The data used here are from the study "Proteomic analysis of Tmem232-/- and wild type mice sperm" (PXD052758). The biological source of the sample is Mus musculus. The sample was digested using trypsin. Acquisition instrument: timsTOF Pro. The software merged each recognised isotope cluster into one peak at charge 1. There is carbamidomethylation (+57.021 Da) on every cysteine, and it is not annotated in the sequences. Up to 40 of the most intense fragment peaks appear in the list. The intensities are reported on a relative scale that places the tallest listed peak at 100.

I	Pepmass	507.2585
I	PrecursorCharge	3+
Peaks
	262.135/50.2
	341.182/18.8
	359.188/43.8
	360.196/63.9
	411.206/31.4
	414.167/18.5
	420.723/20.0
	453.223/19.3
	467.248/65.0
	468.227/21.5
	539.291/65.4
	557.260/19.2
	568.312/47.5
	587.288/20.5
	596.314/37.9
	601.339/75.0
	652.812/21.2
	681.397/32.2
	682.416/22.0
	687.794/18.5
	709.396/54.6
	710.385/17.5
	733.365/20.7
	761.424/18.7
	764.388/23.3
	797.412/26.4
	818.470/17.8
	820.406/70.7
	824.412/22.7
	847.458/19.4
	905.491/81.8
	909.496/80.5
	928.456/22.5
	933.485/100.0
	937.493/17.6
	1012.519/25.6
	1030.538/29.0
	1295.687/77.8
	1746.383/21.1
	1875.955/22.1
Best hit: SHLGRPDGIPMPDK (fair, 75%)
Neutral mass: 1518.754 Da
Peak annotations: 262.135: y2 | 359.188: y3 | 587.288: y5 | 1295.687: y12 | 820.406: b8 | 933.485: b9 | 467.248: b9^2+ | 1030.538: b10 | 341.182: y3-H2O | 1012.519: b10-H2O | 905.491: a9